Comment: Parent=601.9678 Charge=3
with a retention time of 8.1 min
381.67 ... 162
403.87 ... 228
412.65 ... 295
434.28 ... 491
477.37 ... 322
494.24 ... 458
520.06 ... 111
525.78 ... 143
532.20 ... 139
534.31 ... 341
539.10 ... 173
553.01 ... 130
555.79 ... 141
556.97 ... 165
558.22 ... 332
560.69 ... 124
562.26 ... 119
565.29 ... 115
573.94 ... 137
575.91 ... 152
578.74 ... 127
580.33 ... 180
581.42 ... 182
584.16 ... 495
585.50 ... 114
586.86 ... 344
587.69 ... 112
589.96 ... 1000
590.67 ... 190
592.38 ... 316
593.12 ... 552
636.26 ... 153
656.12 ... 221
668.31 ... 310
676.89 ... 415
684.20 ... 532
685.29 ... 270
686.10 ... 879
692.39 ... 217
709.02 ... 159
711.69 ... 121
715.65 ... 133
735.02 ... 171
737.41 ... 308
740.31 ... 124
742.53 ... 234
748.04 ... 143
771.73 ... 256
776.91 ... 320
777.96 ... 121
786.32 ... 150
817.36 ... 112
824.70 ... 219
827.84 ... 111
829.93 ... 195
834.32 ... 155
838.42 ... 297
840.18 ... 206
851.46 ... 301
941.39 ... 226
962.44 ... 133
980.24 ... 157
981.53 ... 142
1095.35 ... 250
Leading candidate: SRHISKDENTSDLSSK [99%]
Molecular formula: C72H122N24O30
Bond coverage: 7 of 15
From protein: Beta-ketoacyl-[acyl-carrier-protein] synthase III (fabH, A0A2T5IKG6)
Location: 43-58
Taxon: Trichococcus patagoniensis
Order not fixed by the main ion series: S1-I4, K6-E8, S11-D12, S14-K16
Assigned peaks:
381.67 ... 162 (none)
403.87 ... 228 (none)
412.65 ... 295 (none)
434.28 ... 491 (y(4)+)
477.37 ... 322 (b(8)++)
494.24 ... 458 (b(4)+)
520.06 ... 111 (none)
525.78 ... 143 (none)
532.20 ... 139 (none)
534.31 ... 341 (b(9)++)
539.10 ... 173 (none)
553.01 ... 130 (none)
555.79 ... 141 (none)
556.97 ... 165 (none)
558.22 ... 332 (none)
560.69 ... 124 (none)
562.26 ... 119 (none)
565.29 ... 115 (none)
573.94 ... 137 (none)
575.91 ... 152 (b(10)-H2O++)
578.74 ... 127 (none)
580.33 ... 180 (none)
581.42 ... 182 (b(5)+)
584.16 ... 495 (none)
585.50 ... 114 (none)
586.86 ... 344 (none)
587.69 ... 112 (none)
589.96 ... 1000 (none)
590.67 ... 190 (none)
592.38 ... 316 (none)
593.12 ... 552 (none)
636.26 ... 153 (y(6)+)
656.12 ... 221 (y(12)++)
668.31 ... 310 (none)
676.89 ... 415 (b(12)-H2O++)
684.20 ... 532 (none)
685.29 ... 270 (none)
686.10 ... 879 (b(12)++)
692.39 ... 217 (b(6)-NH3+)
709.02 ... 159 (none)
711.69 ... 121 (none)
715.65 ... 133 (none)
735.02 ... 171 (none)
737.41 ... 308 (y(7)+)
740.31 ... 124 (none)
742.53 ... 234 (b(13)++)
748.04 ... 143 (none)
771.73 ... 256 (none)
776.91 ... 320 (b(14)-H2O++)
777.96 ... 121 (none)
786.32 ... 150 (none)
817.36 ... 112 (none)
824.70 ... 219 (none)
827.84 ... 111 (none)
829.93 ... 195 (none)
834.32 ... 155 (none)
838.42 ... 297 (none)
840.18 ... 206 (none)
851.46 ... 301 (y(8)+)
941.39 ... 226 (none)
962.44 ... 133 (none)
980.24 ... 157 (none)
981.53 ... 142 (none)
1095.35 ... 250 (none)

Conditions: The sample was obtained from Trichococcus patagoniensis. Experimental condition: strain: DSM 18806T; material: cells; treatment: growth at 30 °C; extract: French press lysate, in-gel tryptic digest; fraction: gel slice c. The proteins were cleaved with trypsin. The fragmentation method was CID, and the measurements were made on LTQ Orbitrap. Expect fragment mass errors of up to 0.5 m/z.